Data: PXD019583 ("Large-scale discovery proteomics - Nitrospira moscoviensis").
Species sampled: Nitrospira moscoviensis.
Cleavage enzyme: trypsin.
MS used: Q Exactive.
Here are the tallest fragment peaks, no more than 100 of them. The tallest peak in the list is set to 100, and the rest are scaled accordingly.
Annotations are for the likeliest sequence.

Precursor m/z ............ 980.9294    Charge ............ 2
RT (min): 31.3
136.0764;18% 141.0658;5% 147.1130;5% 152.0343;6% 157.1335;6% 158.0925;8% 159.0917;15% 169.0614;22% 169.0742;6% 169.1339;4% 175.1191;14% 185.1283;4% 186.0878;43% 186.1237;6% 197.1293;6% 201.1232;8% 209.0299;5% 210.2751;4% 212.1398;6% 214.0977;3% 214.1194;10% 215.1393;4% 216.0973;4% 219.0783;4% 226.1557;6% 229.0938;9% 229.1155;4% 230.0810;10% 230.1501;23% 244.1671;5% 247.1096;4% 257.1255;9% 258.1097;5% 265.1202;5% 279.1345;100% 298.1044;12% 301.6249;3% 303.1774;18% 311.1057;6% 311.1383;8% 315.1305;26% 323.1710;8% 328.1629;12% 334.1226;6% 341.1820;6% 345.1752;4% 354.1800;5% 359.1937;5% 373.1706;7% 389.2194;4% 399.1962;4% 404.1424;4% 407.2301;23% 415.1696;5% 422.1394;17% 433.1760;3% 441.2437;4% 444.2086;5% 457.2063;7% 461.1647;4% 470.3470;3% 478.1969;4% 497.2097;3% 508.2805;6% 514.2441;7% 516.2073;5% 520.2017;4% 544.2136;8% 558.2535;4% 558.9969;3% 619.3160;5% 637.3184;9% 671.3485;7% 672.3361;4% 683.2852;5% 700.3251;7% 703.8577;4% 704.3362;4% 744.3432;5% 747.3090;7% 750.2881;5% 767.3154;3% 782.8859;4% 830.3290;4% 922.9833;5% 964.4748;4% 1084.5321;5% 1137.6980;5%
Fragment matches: 136.0764: immonium Y | 158.0925: a2 | 159.0917: immonium W | 169.0614: b2-NH3 | 186.0878: b2 | 186.1237: NV-CO internal | 212.1398: TK-H2O internal | 214.1194: NV internal | 226.1557: KP internal | 229.0938: NN internal | 230.1501: TK internal | 258.1097: QE internal | 279.1345: y2 | 298.1044: b3-NH3 | 311.1057: YM(ox) internal | 315.1305: b3 | 328.1629: NNV internal | 334.1226: M(ox)W internal | 341.1820: ETK-H2O internal | 359.1937: ETK internal | 389.2194: y3-H2O | 407.2301: y3 | 444.2086: NVET internal | 457.2063: NNVE internal | 461.1647: b4-NH3 | 478.1969: b4 | 508.2805: y4 | 514.2441: WNNV internal | 520.2017: M(ox)WW internal | 619.3160: y5-H2O | 637.3184: y5 | 747.3090: b6-CH4SO | 964.4748: y8
Shortlist:
1. GQEYM(ox)WWNNVETKPY 0.95
Modified residues: oxidation on M5 | Chemical formula: C90H121N21O27S | Intensity explained: 59% | Peptide ends: one end was not made by the enzyme | Residues the ladder does not order: G1-Q2, M5-W7, N8-V10, P14-Y15